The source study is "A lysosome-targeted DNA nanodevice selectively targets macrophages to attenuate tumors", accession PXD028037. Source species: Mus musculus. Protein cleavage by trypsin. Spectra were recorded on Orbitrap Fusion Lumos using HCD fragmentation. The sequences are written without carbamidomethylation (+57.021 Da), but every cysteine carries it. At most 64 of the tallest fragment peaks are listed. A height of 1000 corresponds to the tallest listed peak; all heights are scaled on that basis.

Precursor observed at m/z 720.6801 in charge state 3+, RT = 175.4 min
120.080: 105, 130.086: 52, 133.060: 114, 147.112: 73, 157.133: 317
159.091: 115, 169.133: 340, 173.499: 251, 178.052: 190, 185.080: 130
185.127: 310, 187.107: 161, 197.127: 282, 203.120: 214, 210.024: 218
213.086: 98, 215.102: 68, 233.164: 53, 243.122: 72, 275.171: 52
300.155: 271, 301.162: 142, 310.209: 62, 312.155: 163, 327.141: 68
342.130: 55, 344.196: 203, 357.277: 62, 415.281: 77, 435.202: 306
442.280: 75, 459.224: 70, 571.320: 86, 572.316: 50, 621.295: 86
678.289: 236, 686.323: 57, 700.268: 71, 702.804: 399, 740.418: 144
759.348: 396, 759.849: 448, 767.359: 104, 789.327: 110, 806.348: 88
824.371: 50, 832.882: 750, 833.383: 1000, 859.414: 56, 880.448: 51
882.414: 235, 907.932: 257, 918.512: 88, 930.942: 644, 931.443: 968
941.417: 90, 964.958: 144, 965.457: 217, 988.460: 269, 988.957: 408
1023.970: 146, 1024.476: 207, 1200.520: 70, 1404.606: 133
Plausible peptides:
* LADPVFIGFCVLQGADCGAK and a sodium ion in place of a proton (+21.982 Da), position not fixed by the fragments | 90%
Fragment assignments: 147.112 (y1 +K) | 275.171 (y3 +GA) | 435.202 (y4 +C) | 700.268 (y7 +GAD[Cation:Na]) | 941.417 (y9 +LQ) | 1200.520 (y11 +CV) | 1404.606 (y13 +GF) | 702.804 (y13(2+)) | 759.348 (y14(2+) +I) | 832.882 (y15(2+) +F) | 882.414 (y16(2+) +V) | 930.942 (y17(2+) +P) | 988.460 (y18(2+) +D) | 1023.970 (y19(2+) +A) | 185.127 (b2 +LA) | 300.155 (b3 +D) | 130.086 (y1-17) | 342.130 (y7-17(2+)) | 824.371 (y15-17(2+)) | 157.133 (a2) | 312.155 (int. DPV) | 344.196 (int. PVF) | 459.224 (int. DPVF) | 120.080 (immonium F) | 759.849 (y14(2+) 13C) | 833.383 (y15(2+) 13C) | 931.443 (y17(2+) 13C) | 988.957 (y18(2+) 13C) | 1024.476 (y19(2+) 13C)